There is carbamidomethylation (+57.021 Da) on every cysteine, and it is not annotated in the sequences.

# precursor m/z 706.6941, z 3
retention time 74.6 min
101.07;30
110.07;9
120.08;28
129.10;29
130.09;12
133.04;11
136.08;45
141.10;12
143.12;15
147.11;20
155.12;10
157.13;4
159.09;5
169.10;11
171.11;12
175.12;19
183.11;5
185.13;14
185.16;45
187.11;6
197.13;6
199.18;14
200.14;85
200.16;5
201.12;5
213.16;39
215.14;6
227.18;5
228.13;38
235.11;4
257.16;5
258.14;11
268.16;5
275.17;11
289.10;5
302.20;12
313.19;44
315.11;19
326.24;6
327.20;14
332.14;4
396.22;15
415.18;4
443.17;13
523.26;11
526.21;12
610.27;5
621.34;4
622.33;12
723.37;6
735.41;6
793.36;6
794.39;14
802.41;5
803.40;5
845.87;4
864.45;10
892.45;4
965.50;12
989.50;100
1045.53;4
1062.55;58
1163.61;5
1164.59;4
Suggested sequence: NIVSVPGCQTPTELVNAYR (99%)
Mods: only the fixed ones; Theoretical neutral mass: 2117.0575 Da; Explained intensity: 42%; Bonds covered: 11 of 18; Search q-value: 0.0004; Precursor neutral mass: 2117.060 Da
Annotated peaks: Q immonium (101.07), C(cam) immonium (133.04), Y immonium (136.08), y1 (175.12), a2 (200.14), b2 (228.13), PGC internal (315.11), b3 (327.20), b4-H2O (396.22), PGCQ internal (443.17), y4 (523.26), y5 (622.33), y6 (735.41), y14-H2O++ (794.39), y14++ (803.40), y7 (864.45), y8 (965.50), y9-NH3 (1045.53), y9 (1062.55), y10 (1163.61)

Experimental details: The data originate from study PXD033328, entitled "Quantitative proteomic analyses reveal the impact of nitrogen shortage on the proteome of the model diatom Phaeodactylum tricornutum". The sample was obtained from Phaeodactylum tricornutum. Digestion enzyme: trypsin. Spectra from Q Exactive HF, fragmentation method HCD.